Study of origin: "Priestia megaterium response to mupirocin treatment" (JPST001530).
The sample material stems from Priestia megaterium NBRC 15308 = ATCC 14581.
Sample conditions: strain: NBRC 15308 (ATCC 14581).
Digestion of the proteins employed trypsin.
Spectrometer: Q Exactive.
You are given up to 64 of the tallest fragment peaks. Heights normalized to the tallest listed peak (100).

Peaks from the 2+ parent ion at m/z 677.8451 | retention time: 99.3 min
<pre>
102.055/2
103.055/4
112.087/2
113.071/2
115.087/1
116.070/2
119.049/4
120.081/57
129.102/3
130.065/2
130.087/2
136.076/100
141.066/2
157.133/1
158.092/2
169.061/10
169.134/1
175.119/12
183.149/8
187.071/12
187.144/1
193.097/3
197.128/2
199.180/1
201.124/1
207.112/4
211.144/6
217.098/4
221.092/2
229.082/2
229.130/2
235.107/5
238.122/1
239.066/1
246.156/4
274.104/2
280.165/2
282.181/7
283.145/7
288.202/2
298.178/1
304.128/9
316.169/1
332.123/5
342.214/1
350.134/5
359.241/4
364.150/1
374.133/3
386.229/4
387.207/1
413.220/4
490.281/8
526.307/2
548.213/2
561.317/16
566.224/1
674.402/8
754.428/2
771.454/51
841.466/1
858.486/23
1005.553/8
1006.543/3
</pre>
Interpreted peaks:
102.06  a1
112.09  immonium R-NH3
120.08  immonium F
136.08  immonium Y
158.09  y1-NH3
169.06  b2-H2O
175.12  y1
183.15  internal-PL-CO
187.07  b2
193.10  internal-GY-CO
207.11  internal-FS-CO
211.14  internal-PL
217.10  internal-FS-H2O
221.09  internal-GY
229.13  y2-NH3
235.11  internal-FS
246.16  y2
280.17  internal-SPL-H2O
282.18  internal-PLA
298.18  internal-SPL
316.17  internal-LAM
332.12  b3-H2O
342.21  y3-NH3
350.13  b3
359.24  y3
386.23  y7 2+
387.21  internal-AMLA
413.22  internal-PLAM
490.28  y4
526.31  internal-PLAML
561.32  y5
566.22  b5-H2O
674.40  y6
754.43  y7-NH3
771.45  y7
841.47  y8-NH3
858.49  y8
1005.55  y9
Likeliest peptide: EGYFSPLAMLAR
Confidence in the match: high
PTMs: none | Chemical formula: C62H95N15O17S | Theoretical neutral mass: 1353.6751 Da | Error: +0.4 ppm | Matched intensity: 86% | From protein: NTP pyrophosphohydrolase MazG-like domain-containing protein (BG04_3677, A0A0B6AKN4) | Location: 22-33 | Observed mass: 1353.676 Da | Order not shown by the fragments: E1-G2